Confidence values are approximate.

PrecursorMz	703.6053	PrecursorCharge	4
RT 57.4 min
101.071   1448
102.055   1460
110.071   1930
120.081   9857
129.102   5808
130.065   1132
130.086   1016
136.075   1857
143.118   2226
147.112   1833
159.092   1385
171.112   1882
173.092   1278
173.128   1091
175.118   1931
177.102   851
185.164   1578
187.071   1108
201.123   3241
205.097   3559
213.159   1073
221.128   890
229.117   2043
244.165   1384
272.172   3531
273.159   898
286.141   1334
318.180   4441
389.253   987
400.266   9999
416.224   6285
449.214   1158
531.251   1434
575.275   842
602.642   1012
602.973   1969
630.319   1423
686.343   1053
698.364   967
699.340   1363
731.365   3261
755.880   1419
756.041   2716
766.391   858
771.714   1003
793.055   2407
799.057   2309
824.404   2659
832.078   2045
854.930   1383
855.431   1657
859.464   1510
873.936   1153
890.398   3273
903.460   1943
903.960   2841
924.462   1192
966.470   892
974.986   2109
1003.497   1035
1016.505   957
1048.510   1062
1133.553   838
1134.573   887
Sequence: FGIVEGLM[+15.9949]TTVHSYTATQKTVDGPSR (prob. 99%)
Molecular formula: C122H195N33O41S
Theoretical neutral mass: 2810.3909 Da
Cleavages seen: 16 of 25
Organism: Homo sapiens
Observed mass: 2810.392 Da
Assigned peaks: 175.12 is y1; 416.22 is y4; 531.25 is y5; 630.32 is y6; 731.37 is y7; 859.46 is y8; 755.88 is y14²⁺; 824.40 is y15²⁺; 873.94 is y16²⁺; 924.46 is y17²⁺; 974.99 is y18²⁺; 1048.51 is y19²⁺; 699.34 is y19³⁺; 1133.55 is y21²⁺; 756.04 is y21³⁺; 799.06 is y22³⁺; 832.08 is y23³⁺; 205.10 is b2; 318.18 is b3; 966.47 is y18-NH3²⁺; 1016.51 is y19-CH4SO²⁺; 177.10 is a2; 143.12 is int(GI-CO); 171.11 is int(GI); 173.09 is int(TA); 173.13 is int(TV-CO); 185.16 is int(IV-CO); 187.07 is int(EG); 201.12 is int(TV); 213.16 is int(IV); 229.12 is int(VE); 286.14 is int(VEG); 101.07 is immonium Q; 102.06 is immonium E; 110.07 is immonium H; 120.08 is immonium F; 136.08 is immonium Y

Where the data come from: Sample source (organism): Homo sapiens. Peptides were generated by digestion with trypsin. Method used for fragmentation: HCD.